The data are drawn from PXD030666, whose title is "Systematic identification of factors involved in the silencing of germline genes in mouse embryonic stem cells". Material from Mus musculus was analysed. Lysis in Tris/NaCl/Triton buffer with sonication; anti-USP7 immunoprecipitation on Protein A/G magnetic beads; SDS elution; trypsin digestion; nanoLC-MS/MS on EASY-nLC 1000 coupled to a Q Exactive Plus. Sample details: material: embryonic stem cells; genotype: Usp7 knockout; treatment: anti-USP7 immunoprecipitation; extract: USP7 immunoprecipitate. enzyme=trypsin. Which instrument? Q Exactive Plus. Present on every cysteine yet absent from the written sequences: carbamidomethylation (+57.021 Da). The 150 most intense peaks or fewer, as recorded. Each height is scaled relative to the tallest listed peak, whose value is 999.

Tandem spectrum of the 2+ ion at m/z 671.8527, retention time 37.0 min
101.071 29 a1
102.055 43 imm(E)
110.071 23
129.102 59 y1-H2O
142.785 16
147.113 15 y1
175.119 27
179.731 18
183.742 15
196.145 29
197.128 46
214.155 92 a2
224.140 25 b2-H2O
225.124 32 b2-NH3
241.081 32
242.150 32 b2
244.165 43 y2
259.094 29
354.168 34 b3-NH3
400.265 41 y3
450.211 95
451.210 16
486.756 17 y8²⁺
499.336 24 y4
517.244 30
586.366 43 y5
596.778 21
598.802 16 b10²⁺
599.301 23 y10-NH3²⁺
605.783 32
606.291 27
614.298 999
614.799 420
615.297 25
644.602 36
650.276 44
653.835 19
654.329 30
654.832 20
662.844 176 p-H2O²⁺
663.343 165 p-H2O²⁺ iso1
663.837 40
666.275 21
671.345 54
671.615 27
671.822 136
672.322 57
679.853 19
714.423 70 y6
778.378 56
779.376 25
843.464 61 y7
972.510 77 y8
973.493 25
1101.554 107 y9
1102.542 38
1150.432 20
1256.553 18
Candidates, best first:
1. QLEEEQSVRPK - 99%
Modified residues: none
Matched intensity: 32%
Bonds covered: 9 of 10
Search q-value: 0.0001
Source protein: G2/mitotic-specific cyclin-B1 (Ccnb1, P24860)
Location: 177-187
Protein's organism: Mus musculus
Observed mass: 1341.691 Da
Residues whose order the peaks leave open: Q1-L2